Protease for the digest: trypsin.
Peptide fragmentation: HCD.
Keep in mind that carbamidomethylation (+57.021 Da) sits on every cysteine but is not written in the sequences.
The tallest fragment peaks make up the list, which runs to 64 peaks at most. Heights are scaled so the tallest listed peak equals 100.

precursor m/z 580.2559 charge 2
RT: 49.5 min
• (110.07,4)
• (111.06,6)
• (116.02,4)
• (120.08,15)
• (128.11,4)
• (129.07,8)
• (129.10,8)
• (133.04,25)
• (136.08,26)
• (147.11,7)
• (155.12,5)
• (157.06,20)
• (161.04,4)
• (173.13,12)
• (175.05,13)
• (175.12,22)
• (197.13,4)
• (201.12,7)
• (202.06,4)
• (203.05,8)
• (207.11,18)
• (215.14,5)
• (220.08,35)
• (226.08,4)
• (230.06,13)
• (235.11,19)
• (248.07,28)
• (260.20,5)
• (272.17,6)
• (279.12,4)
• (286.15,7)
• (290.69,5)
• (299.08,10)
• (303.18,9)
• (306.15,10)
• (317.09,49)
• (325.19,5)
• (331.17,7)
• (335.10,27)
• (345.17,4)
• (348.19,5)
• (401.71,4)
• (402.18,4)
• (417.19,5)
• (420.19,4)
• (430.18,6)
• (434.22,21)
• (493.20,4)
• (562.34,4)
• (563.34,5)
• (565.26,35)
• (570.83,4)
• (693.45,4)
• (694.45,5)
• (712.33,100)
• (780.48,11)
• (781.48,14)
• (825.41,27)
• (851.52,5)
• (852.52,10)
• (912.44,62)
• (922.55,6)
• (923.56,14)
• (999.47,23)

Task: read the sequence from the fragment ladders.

Converting the precursor at m/z 580.2559 (2+) to neutral mass gives 1158.497 Da.

The y ions, taken from the C-terminus, build up from water plus a proton (19.018):
y1 175.12: +156.10 = R
y2 303.18: +128.06 = Q
y3 434.22: +131.04 = M
y4 565.26: +131.04 = M
y5 712.33: +147.07 = F
y6 825.41: +113.08 = L/I
y7 912.44: +87.03 = S
y8 999.47: +87.03 = S
Gap between the last y ion and the whole peptide (MH+): 160.03 = C(+57.02)

b-ion series, N-terminus onward, starting at 1.007 (a proton):
b2 248.07: +247.06 = a gap that fits C(+57.02) + S (order open)
b3 335.10: +87.03 = S

Sequence matched: CSSIFMMQR (theoretical mass 1158.498 Da). Caveat: nothing in these steps tells L from I.

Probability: 0.99
Annotation:
* 120.08 = immonium F
* 133.04 = a1
* 173.13 = internal SI-CO
* 175.12 = y1
* 201.12 = internal SI
* 220.08 = a2
* 230.06 = b2-H2O
* 248.07 = b2
* 279.12 = internal FM
* 286.15 = y2-NH3
* 303.18 = y2
* 317.09 = b3-H2O
* 335.10 = b3
* 348.19 = internal SIF
* 417.19 = y3-NH3
* 430.18 = b4-H2O
* 434.22 = y3
* 565.26 = y4
* 712.33 = y5
* 825.41 = y6
* 912.44 = y7
* 999.47 = y8